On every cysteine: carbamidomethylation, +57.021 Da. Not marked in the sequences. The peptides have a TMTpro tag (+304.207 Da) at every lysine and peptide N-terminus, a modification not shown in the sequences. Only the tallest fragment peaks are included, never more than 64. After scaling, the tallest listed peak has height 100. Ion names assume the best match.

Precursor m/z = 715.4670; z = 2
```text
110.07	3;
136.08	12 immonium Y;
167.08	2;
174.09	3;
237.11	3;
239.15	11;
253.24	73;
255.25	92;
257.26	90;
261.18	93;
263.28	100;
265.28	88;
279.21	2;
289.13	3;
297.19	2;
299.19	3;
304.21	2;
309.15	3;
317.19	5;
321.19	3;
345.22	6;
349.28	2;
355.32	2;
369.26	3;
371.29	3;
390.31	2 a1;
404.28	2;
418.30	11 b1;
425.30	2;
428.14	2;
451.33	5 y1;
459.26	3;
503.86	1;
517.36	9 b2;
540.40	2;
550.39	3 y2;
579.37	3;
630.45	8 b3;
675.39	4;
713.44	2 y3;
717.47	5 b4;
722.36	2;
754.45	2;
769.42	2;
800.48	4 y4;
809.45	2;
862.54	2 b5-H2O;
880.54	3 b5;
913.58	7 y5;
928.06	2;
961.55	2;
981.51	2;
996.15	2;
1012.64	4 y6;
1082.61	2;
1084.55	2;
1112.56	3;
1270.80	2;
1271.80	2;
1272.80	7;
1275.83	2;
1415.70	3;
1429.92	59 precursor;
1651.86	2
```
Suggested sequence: LVLSYVK (fairly confident)
Modifications: only the fixed ones; Molecular formula: C56[13C]14H118N10[15N]4O16; Calculated mass: 1428.9201 Da; Cleavages seen: 6 of 6; Observed mass: 1428.919 Da; Residues whose order the peaks leave open: none

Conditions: The analysed material came from Cricetulus griseus. The sample: run type: fraction series; strain: CHO-K1 GS; material: cells; extract: tryptic peptides, high pH reversed-phase fraction; fraction: fraction 4. For digestion, trypsin was used. The experiment used timsTOF Pro as its mass spectrometer.